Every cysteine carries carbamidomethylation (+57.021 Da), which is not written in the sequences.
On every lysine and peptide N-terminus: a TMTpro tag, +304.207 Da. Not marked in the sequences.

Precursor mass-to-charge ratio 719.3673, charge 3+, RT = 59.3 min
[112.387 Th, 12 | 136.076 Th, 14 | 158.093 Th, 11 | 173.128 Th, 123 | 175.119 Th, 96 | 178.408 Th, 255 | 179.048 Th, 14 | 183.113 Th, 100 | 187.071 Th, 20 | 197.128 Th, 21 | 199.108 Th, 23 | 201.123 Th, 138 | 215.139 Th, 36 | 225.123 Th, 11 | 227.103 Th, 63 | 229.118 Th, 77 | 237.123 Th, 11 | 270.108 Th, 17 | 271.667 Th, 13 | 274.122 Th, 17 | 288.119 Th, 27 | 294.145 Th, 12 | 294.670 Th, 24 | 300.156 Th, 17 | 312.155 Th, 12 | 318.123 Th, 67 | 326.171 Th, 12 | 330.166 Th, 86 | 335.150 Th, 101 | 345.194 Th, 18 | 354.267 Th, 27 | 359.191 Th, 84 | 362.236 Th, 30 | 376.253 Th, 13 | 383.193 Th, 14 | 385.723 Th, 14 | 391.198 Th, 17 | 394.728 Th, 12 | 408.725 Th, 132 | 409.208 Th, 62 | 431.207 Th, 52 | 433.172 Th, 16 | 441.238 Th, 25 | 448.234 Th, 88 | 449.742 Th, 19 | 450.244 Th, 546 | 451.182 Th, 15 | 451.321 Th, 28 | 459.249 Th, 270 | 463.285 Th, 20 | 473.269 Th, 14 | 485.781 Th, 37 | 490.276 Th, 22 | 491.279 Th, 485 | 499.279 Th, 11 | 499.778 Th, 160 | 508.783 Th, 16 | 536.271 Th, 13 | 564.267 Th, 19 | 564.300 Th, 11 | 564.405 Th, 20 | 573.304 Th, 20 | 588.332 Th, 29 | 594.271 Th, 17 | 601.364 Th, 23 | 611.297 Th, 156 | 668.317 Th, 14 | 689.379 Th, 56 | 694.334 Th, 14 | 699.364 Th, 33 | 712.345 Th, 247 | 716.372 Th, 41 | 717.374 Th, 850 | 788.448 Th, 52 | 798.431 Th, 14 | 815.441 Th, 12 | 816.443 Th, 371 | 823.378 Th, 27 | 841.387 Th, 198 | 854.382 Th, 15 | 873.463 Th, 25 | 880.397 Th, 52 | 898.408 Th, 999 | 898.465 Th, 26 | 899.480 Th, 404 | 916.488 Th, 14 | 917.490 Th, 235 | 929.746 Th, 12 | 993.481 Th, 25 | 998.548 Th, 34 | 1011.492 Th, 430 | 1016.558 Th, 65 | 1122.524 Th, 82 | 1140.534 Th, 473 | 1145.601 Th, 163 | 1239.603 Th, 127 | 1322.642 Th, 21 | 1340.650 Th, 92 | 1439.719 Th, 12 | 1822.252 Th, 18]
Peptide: GEPEVTVEIGETYLCR
Certainty: 99%
Calculated mass: 2155.0792 Da; Error: +0.4 ppm; Bonds covered: 15 of 15; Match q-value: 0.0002; Taxon: Homo sapiens; Measured neutral mass: 2155.080 Da
Fragment annotation:
ion	m/z
y7	898.408
b4	717.374
b2	491.279
y9	1140.534
y8	1011.492
b6-H2O	899.480
b5	816.443
y5	712.345
b6	917.490
y6	841.387
b8	1145.601
y4	611.297
VT internal	201.123
y10	1239.603
VT-CO internal	173.128
y2	335.150
VT-H2O internal	183.113
y1	175.119
y11	1340.650
y3	448.234
EVT internal	330.166
y9-H2O	1122.524
EV internal	229.118
y2-NH3	318.123
b7	1016.558
EP internal	227.103
a4	689.379
a5	788.448
y7-H2O	880.397
y3-NH3	431.207
b7-H2O	998.548
b4-H2O	699.364
b1	362.236
b3	588.332
y6-H2O	823.378
GET internal	288.119
y8-H2O	993.481
EP-CO internal	199.108
y11-H2O	1322.642
GE internal	187.071
a2	463.285
LC internal	274.122
GET-H2O internal	270.108
y4-NH3	594.271
EIG internal	300.156
GETY internal	451.182
y5-H2O	694.334
b2-H2O	473.269
b5-H2O	798.431
imm(Y)	136.076
PEV internal	326.171
EVT-H2O internal	312.155
y12	1439.719
y1-NH3	158.093

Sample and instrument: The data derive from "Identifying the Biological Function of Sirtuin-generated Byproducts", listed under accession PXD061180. Species of origin: Homo sapiens. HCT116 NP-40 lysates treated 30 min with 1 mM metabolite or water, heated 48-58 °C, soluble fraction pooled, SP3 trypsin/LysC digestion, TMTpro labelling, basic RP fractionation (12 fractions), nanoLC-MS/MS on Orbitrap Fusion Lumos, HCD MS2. Recorded for this sample: strain: HCT116; material: cell lysate; extract: soluble fraction after 48-58 °C heat gradient; multiplexed treatments: water control, O-acetyl-ADP-ribose, ADP-ribose, nicotinamide, NAD, AMP (1 mM each). The proteins had been digested by trypsin. The instrument was Orbitrap Fusion Lumos, and the fragmentation method was HCD.